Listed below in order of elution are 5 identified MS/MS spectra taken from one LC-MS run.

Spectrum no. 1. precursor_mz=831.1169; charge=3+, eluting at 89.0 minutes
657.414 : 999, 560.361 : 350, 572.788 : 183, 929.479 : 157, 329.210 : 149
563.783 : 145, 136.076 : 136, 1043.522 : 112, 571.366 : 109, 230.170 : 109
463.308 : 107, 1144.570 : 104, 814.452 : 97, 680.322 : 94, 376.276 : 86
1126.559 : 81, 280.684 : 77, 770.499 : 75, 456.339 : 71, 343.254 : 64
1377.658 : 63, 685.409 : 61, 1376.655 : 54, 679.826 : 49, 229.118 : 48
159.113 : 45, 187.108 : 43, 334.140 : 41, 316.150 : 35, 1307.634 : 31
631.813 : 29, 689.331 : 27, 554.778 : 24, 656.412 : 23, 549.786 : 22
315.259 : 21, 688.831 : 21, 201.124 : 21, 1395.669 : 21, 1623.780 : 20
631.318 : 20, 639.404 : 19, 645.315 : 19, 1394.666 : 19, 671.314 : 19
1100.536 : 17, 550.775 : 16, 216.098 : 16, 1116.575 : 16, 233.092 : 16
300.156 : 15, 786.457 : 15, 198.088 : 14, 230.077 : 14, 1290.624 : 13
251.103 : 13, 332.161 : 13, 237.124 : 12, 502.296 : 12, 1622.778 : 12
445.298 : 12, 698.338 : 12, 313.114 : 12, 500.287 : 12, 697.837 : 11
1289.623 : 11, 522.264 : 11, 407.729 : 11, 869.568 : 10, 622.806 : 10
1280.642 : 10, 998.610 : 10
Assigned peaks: 136.076 = imm Y; 159.113 = int SV-CO; 187.108 = int SV; 198.088 = int NT-H2O; 201.124 = int ID-CO; 216.098 = int NT; 229.118 = int ID; 230.077 = int DN; 230.170 = cleaved tag; 233.092 = int YS-H2O; 251.103 = int YS; 280.684 = y(3)²⁺; 315.259 = a(1); 316.150 = int SVE; 329.210 = y(4)²⁺; 343.254 = b(1); 376.276 = y(1); 445.298 = y(2)-H2O; 456.339 = b(2); 463.308 = y(2); 560.361 = y(3); 571.366 = b(3); 639.404 = y(4)-H2O; 657.414 = y(4); 685.409 = b(4); 770.499 = y(5); 786.457 = a(5); 814.452 = b(5); 869.568 = y(6); 929.479 = b(6); 998.610 = y(7); 1043.522 = b(7); 1116.575 = a(8); 1126.559 = b(8)-H2O; 1144.570 = b(8); 1289.623 = b(9)-H2O; 1290.624 = b(9)-H2O+i; 1307.634 = b(9); 1376.655 = b(10)-H2O; 1377.658 = b(10)-H2O+i; 1394.666 = b(10); 1395.669 = b(10)+i; 1622.778 = b(12); 1623.780 = b(12)+i
Proposed peptides: {"(tmt)-IIDNEDNTYSVEVIPPSK(tmt)": 0.99}

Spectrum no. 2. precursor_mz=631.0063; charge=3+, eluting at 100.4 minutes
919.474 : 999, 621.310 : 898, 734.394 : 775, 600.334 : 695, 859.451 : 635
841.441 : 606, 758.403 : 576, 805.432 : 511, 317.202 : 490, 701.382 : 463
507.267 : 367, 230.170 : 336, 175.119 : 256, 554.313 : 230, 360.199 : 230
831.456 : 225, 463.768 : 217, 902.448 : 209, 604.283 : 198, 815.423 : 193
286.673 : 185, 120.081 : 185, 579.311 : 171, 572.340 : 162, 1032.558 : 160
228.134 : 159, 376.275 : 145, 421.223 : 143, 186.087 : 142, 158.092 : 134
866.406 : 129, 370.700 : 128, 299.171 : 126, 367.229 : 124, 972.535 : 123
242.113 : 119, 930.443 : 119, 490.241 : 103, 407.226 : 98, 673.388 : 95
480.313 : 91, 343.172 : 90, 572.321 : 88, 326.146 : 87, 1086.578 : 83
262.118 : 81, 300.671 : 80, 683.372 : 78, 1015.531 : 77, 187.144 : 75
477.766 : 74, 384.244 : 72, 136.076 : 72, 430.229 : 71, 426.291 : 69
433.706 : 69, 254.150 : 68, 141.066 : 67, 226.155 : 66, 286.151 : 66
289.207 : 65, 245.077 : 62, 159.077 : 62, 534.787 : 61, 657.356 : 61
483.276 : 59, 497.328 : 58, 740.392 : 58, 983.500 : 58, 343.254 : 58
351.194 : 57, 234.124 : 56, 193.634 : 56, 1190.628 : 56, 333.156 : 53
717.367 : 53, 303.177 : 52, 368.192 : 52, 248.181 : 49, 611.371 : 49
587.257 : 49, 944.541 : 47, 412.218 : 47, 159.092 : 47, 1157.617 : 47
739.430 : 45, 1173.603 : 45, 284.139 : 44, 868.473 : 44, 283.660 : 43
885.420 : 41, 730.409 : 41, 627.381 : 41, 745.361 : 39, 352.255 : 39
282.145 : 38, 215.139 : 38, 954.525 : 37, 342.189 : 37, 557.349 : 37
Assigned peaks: 120.081 = imm F; 141.066 = int TG-H2O; 158.092 = y(1)-NH3; 159.077 = int TG; 159.092 = imm W; 175.119 = y(1); 186.087 = int NA; 187.144 = int TL-CO; 215.139 = int TL; 228.134 = int LN; 230.170 = cleaved tag; 234.124 = int NF-CO; 262.118 = int NF; 284.139 = int PW; 286.151 = y(2)-NH3; 289.207 = a(1); 299.171 = int LNA; 303.177 = y(2); 317.202 = b(1); 333.156 = int FGQ; 342.189 = y(3)-H2O; 343.172 = y(3)-NH3; 360.199 = y(3); 490.241 = y(4)-NH3; 507.267 = y(4); 572.340 = a(3); 600.334 = b(3); 604.283 = y(5)-NH3; 621.310 = y(5); 673.388 = a(4); 683.372 = b(4)-H2O; 701.382 = b(4); 717.367 = y(6)-NH3; 730.409 = a(5); 734.394 = y(6); 740.392 = b(5)-H2O; 758.403 = b(5); 805.432 = y(7); 831.456 = a(6); 841.441 = b(6)-H2O; 859.451 = b(6); 902.448 = y(8)-NH3; 919.474 = y(8); 944.541 = a(7); 954.525 = b(7)-H2O; 972.535 = b(7); 1015.531 = y(9)-NH3; 1032.558 = y(9); 1086.578 = b(8); 1157.617 = b(9); 1173.603 = y(11)-NH3; 1190.628 = y(11)
Proposed peptides: {"(tmt)-SPWTGTLNALNFGQR": 0.99}

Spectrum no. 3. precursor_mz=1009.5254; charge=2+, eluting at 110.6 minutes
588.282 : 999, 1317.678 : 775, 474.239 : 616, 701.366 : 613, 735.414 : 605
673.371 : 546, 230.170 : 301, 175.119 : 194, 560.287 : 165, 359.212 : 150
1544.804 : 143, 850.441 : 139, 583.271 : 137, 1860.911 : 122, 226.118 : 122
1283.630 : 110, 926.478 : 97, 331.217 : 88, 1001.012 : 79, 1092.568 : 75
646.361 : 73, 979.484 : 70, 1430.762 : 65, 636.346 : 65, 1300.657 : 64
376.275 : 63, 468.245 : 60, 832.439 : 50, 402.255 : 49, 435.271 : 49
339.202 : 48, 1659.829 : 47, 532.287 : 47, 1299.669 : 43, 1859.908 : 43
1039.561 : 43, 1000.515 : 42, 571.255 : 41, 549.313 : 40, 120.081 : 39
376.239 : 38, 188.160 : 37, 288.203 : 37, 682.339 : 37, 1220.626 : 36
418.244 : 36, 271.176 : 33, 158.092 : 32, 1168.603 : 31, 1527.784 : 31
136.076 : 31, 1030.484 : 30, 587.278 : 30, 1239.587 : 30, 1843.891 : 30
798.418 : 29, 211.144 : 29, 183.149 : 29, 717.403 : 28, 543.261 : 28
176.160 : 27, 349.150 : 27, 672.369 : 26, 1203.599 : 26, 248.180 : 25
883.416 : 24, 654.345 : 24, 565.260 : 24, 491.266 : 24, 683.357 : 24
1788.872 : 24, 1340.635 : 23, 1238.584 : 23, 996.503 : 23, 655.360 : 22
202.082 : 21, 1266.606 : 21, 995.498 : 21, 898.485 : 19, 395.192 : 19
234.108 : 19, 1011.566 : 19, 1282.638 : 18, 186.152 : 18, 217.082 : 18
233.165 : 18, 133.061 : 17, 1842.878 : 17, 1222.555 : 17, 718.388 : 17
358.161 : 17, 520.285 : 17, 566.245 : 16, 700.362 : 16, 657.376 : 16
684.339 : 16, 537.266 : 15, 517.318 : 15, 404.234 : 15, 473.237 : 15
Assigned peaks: 120.081 = imm F; 158.092 = y(1)-NH3; 175.119 = y(1); 183.149 = int IP-CO; 202.082 = int SN; 211.144 = int IP; 226.118 = int PQ; 230.170 = cleaved tag; 271.176 = y(2)-NH3; 288.203 = y(2); 331.217 = a(1); 339.202 = int IPQ; 349.150 = int SNF; 358.161 = int LED; 359.212 = b(1); 418.244 = y(3)-NH3; 435.271 = y(3); 468.245 = int PQLE; 474.239 = b(2); 532.287 = y(4)-NH3; 549.313 = y(4); 560.287 = a(3); 571.255 = b(3)-NH3; 583.271 = int PQLED; 588.282 = b(3); 636.346 = y(5); 673.371 = a(4); 682.339 = int PQLEDV; 683.357 = b(4)-H2O; 684.339 = b(4)-NH3; 701.366 = b(4); 717.403 = y(6)-H2O; 718.388 = y(6)-NH3; 735.414 = y(6); 798.418 = b(5); 850.441 = y(7); 898.485 = a(6); 926.478 = b(6); 979.484 = y(8); 1000.515 = prec-H2O²⁺; 1001.012 = prec-NH3²⁺; 1011.566 = a(7); 1039.561 = b(7); 1092.568 = y(9); 1168.603 = b(8); 1203.599 = y(10)-NH3; 1220.626 = y(10); 1266.606 = b(9)-NH3; 1283.630 = b(9); 1299.669 = y(11)-H2O; 1300.657 = y(11)-NH3; 1317.678 = y(11); 1430.762 = y(12); 1527.784 = y(13)-NH3; 1544.804 = y(13); 1659.829 = y(14)
Proposed peptides: {"(tmt)-EDNIPQLEDVSNFLR": 0.99}

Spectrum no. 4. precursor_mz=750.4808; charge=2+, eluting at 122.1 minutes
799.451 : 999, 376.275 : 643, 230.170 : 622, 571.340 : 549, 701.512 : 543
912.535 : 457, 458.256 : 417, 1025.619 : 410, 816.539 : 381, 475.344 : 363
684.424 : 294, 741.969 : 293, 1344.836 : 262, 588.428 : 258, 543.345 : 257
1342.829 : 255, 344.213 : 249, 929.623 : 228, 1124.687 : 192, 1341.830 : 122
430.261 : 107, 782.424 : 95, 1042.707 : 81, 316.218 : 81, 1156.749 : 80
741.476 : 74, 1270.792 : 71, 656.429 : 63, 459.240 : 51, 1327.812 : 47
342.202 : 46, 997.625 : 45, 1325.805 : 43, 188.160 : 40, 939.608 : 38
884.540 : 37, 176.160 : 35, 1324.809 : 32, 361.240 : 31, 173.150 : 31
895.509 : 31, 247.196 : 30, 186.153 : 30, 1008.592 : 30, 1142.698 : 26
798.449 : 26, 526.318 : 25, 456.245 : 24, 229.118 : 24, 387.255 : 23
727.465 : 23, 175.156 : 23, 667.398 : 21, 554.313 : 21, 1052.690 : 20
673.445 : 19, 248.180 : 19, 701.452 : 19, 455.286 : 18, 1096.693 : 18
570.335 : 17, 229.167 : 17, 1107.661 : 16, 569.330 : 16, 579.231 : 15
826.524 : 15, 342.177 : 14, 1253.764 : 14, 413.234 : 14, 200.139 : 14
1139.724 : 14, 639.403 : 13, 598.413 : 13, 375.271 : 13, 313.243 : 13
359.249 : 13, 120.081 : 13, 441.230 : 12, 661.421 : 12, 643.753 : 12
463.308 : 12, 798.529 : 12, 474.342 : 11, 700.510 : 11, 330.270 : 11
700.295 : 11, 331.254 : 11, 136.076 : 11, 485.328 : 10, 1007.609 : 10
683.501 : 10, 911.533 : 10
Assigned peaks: 229.118 = int ID; 230.170 = cleaved tag; 316.218 = a(1); 342.202 = int LID; 344.213 = b(1); 359.249 = y(1)-NH3; 376.275 = y(1); 430.261 = a(2); 441.230 = b(2)-NH3; 455.286 = int LIDL; 456.245 = int NLID; 458.256 = b(2); 475.344 = y(2); 543.345 = a(3); 554.313 = b(3)-NH3; 571.340 = b(3); 588.428 = y(3); 656.429 = a(4); 667.398 = b(4)-NH3; 683.501 = y(4)-H2O; 684.424 = b(4); 701.512 = y(4); 741.476 = prec-H2O²⁺; 741.969 = prec-NH3²⁺; 782.424 = b(5)-NH3; 798.529 = y(5)-H2O; 799.451 = b(5); 816.539 = y(5); 884.540 = a(6); 895.509 = b(6)-NH3; 912.535 = b(6); 929.623 = y(6); 997.625 = a(7); 1007.609 = b(7)-H2O; 1008.592 = b(7)-NH3; 1025.619 = b(7); 1042.707 = y(7); 1096.693 = a(8); 1107.661 = b(8)-NH3; 1124.687 = b(8); 1139.724 = y(8)-NH3; 1156.749 = y(8)
Proposed peptides: {"(tmt)-NNLIDLLVK(tmt)": 0.99}

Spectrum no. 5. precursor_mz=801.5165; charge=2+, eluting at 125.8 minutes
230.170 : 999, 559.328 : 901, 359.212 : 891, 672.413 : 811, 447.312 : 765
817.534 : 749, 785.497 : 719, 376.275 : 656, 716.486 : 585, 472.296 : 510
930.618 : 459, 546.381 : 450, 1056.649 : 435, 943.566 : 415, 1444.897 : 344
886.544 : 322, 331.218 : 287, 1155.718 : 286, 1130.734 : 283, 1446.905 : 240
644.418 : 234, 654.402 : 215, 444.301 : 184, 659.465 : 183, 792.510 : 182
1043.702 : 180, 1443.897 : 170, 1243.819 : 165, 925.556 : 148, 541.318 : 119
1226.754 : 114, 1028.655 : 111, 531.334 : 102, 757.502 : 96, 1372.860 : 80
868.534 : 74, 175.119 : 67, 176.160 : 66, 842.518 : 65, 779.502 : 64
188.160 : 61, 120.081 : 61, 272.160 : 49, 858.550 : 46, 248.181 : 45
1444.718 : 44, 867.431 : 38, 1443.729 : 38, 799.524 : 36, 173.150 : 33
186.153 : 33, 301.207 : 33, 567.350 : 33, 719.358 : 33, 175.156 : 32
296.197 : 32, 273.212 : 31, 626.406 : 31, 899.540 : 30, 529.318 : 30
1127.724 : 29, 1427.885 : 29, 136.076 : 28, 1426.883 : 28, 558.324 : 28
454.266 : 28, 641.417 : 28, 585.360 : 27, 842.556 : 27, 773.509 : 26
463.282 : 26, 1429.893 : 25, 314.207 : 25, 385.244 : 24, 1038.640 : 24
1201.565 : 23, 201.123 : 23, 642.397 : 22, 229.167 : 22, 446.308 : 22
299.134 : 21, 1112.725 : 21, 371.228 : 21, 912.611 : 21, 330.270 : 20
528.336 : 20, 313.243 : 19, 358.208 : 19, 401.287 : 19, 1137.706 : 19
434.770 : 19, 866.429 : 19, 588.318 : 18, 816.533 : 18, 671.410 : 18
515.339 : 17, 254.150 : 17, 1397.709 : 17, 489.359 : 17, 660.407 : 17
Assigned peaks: 201.123 = int LS; 230.170 = cleaved tag; 254.150 = int LTG-H2O; 272.160 = int LTG; 296.197 = int LSL-H2O; 314.207 = int LSL; 331.218 = a(1); 359.212 = b(1); 371.228 = int TGLV; 376.275 = y(1); 385.244 = int LLTG; 444.301 = a(2); 447.312 = y(2); 472.296 = b(2); 531.334 = a(3); 541.318 = b(3)-H2O; 546.381 = y(3); 559.328 = b(3); 644.418 = a(4); 654.402 = b(4)-H2O; 659.465 = y(4); 672.413 = b(4); 716.486 = y(5); 757.502 = a(5); 785.497 = b(5); 792.510 = prec-H2O²⁺; 799.524 = y(6)-H2O; 817.534 = y(6); 858.550 = a(6); 868.534 = b(6)-H2O; 886.544 = b(6); 912.611 = y(7)-H2O; 925.556 = b(7)-H2O; 930.618 = y(7); 943.566 = b(7); 1028.655 = a(8); 1038.640 = b(8)-H2O; 1043.702 = y(8); 1056.649 = b(8); 1112.725 = y(9)-H2O; 1127.724 = a(9); 1130.734 = y(9); 1137.706 = b(9)-H2O; 1155.718 = b(9); 1226.754 = b(10); 1243.819 = y(10)
Proposed peptides: {"(tmt)-ELSLLTGLVAK(tmt)": 0.99}

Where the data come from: Species: Drosophila melanogaster. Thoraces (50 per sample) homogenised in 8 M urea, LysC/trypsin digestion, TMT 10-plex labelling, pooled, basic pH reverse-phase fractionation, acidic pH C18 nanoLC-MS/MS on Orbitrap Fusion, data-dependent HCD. Conditions of this sample: run type: fraction series; strain: w1118; material: thorax (skeletal muscle), male; mixed conditions: age 1 week and 8 weeks; fraction: 12. The sample was digested using trypsin. The measurements used Orbitrap Fusion as the mass spectrometer and HCD for fragmentation.